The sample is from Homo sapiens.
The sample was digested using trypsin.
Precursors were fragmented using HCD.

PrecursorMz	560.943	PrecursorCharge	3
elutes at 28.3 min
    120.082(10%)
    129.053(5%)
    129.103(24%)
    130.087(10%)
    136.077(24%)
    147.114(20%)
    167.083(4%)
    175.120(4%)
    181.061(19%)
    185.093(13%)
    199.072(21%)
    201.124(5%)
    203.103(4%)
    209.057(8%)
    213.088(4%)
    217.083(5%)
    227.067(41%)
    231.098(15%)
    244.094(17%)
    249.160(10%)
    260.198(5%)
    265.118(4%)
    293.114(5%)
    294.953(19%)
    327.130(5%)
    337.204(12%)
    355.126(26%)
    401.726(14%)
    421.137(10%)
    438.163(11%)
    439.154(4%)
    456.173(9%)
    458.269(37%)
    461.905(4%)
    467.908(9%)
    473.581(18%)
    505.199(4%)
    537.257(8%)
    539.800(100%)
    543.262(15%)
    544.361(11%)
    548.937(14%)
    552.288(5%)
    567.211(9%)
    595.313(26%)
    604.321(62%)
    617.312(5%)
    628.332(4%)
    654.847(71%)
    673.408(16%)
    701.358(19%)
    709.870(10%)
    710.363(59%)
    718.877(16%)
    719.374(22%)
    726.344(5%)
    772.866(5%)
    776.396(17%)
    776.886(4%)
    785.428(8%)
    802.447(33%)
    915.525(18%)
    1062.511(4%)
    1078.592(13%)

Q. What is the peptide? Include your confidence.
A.
- EDQTEYLEEQRIK (99%)

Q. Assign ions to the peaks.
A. 129.103: y1-18; 130.087: y1-17; 136.077: imm Y; 147.114: y1; 203.103: int(TE-28); 213.088: int(TE-18); 217.083: a2; 227.067: b2-18; 231.098: int(TE); 244.094: int(DQ); 260.198: y2; 265.118: int(EY-28); 293.114: int(EY); 337.204: y5^2+; 355.126: b3-18; 401.726: y6^2+; 456.173: b4-18; 458.269: y7^2+; 539.800: y8^2+; 544.361: y4; 595.313: y9-18^2+; 604.321: y9^2+; 654.847: y10^2+; 673.408: y5; 709.870: y11-18^2+; 710.363: y11-17^2+; 718.877: y11^2+; 719.374: y11^2+ M+1; 776.396: y12^2+; 785.428: y6-17; 802.447: y6; 915.525: y7; 1078.592: y8

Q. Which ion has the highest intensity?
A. The ion y8^2+ accounts for m/z 539.800: the last 8 residues (YLEEQRIK), charge 2+.

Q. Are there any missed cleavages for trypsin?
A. The enzyme failed to cut after R11, giving a count of 1.

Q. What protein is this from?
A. Heat shock protein HSP 90-alpha A2 (HSP90AA2P, Q14568), residues 192 to 204.